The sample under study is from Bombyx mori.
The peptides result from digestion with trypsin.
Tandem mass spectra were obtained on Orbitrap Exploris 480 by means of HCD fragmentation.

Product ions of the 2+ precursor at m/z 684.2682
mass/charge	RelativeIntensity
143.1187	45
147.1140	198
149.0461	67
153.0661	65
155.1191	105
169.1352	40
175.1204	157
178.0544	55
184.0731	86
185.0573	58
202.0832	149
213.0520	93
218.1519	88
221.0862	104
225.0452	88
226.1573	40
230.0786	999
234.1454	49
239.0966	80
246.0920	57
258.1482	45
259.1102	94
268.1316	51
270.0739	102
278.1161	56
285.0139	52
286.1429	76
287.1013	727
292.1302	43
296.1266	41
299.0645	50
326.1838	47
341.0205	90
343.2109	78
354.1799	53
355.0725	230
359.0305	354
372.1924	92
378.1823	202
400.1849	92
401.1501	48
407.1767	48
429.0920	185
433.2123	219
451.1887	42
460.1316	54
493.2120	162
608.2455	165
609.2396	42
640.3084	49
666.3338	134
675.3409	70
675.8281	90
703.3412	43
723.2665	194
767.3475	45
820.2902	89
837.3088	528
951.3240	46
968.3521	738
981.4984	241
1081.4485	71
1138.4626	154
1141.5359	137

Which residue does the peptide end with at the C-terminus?
Lysine (K)

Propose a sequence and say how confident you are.
NDGLMNDDDC[Carbamidomethyl]AK
Assignment confidence: 0.99
Lower-ranked matches: none in contention

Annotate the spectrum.
147.1140 = y1 +K, 218.1519 = y2 +A, 378.1823 = y3 +C[Carbamidomethyl], 493.2120 = y4 +D, 608.2455 = y5 +D, 723.2665 = y6 +D, 837.3088 = y7 +N, 968.3521 = y8 +M, 1081.4485 = y9 +L, 1138.4626 = y10 +G, 230.0786 = b2 +ND, 287.1013 = b3 +G, 400.1849 = b4 +L, 820.2902 = y7-17, 951.3240 = y8-17, 213.0520 = b2-17, 270.0739 = b3-17, 202.0832 = a2, 372.1924 = a4, 246.0920 = internal-MN, 286.1429 = internal-DGL, 460.1316 = internal-NDDD

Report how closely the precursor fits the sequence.
Referenced to the computed m/z of 684.2637, the error is +6.5 ppm.

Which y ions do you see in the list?
y1, y2, y3, y4, y5, y6, y7, y8, y9 and y10.